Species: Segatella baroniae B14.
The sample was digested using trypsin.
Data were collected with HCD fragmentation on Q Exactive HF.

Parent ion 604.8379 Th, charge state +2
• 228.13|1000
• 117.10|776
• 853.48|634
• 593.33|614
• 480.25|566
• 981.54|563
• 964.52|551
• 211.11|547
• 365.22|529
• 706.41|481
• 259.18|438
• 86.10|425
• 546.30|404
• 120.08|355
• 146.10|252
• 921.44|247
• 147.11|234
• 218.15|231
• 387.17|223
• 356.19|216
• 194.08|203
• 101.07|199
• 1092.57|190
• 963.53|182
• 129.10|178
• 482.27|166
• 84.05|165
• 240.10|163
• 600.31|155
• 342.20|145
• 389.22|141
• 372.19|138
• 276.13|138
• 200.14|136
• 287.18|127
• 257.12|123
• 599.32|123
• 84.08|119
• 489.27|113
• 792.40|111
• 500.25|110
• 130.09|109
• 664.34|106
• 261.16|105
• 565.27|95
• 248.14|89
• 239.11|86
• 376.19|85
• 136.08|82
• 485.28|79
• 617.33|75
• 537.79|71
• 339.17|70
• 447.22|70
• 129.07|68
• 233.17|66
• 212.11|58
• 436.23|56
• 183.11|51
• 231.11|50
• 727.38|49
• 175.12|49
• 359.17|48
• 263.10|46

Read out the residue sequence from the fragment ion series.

The precursor ion at m/z 604.8379 carries charge 2+, so its neutral mass is 1207.661 Da.

y series read C-terminus first; origin at water plus a proton (19.018):
y1 147.11: +128.09 = K
y2 218.15: +71.04 = A
y3 365.22: +147.07 = F
y4 480.25: +115.03 = D
y5 593.33: +113.08 = L/I
y6 706.41: +113.08 = L/I
y7 853.48: +147.07 = F
y8 981.54: +128.06 = Q
Taking the last y ion from MH+ leaves 227.13 = a gap (could be A + R, or L/I + N, or Q + V, in either order)

With a proton (1.007) as the starting point, the b ladder from the N-terminus reads:
b2 228.13: +227.12 = a gap (could be A + R, or L/I + N, or Q + V, in either order)
b3 356.19: +128.06 = Q

That gives [227.12 Da]QFLLDFAK; these steps do not settle the rest. L stands for leucine or isoleucine, which have the same mass.

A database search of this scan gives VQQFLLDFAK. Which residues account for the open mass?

The gap of 227.12 is VQ, calculated 227.127.
Calculated mass 1207.660 Da; observed 1207.661 Da.

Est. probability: 0.99
Explained peaks:
m/z 228.13: b2
m/z 853.48: y7
m/z 593.33: y5
m/z 480.25: y4
m/z 981.54: y8
m/z 964.52: y8-NH3
m/z 211.11: b2-NH3
m/z 365.22: y3
m/z 706.41: y6
m/z 86.10: immonium L/I
m/z 546.30: y9-H2O++
m/z 120.08: immonium F
m/z 147.11: y1
m/z 218.15: y2
m/z 356.19: b3
m/z 101.07: immonium Q
m/z 1092.57: y9-NH3
m/z 963.53: y8-H2O
m/z 129.10: y1-H2O
m/z 482.27: y8-H2O++
m/z 84.05: immonium Q-NH3
m/z 342.20: int. LLD
m/z 389.22: int. QFL
m/z 276.13: int. QF
m/z 200.14: a2
m/z 257.12: int. QQ
m/z 599.32: b5-NH3
m/z 84.08: immonium K-NH3
m/z 489.27: int. FLLD
m/z 130.09: y1-NH3
m/z 261.16: int. FL
m/z 248.14: int. QF-CO
m/z 376.19: int. LDF
m/z 339.17: b3-NH3
m/z 447.22: int. LDFA
m/z 233.17: int. FL-CO
m/z 263.10: int. DF